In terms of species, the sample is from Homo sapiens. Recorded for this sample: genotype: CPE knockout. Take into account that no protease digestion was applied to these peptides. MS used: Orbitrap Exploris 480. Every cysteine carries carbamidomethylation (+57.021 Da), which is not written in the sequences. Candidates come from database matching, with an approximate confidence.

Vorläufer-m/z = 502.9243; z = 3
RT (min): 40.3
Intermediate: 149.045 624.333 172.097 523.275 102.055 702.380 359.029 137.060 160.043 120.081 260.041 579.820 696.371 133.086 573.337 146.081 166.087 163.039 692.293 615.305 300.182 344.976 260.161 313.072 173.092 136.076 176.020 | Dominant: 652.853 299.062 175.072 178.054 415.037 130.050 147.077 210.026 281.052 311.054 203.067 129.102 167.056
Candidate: DSGFREIENKAIQ, 99%
Elemental formula: C64H103N19O23 | Calculated monoisotopic mass: 1505.7474 Da | Precursor error: +2.4 ppm | Cleavages seen: 6 of 12 | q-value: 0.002 | Source protein: Polymeric immunoglobulin receptor (PIGR, P01833) | Position in protein: 588-600 | Organism: Homo sapiens
Fragment ions:
102.055	immonium E
120.081	immonium F
130.050	y1-NH3+
147.077	y1+
175.072	a2+
203.067	b2+
260.161	y2+
573.337	y5+
615.305	b11-H2O++
652.853	y11++
696.371	y12++
702.380	y6+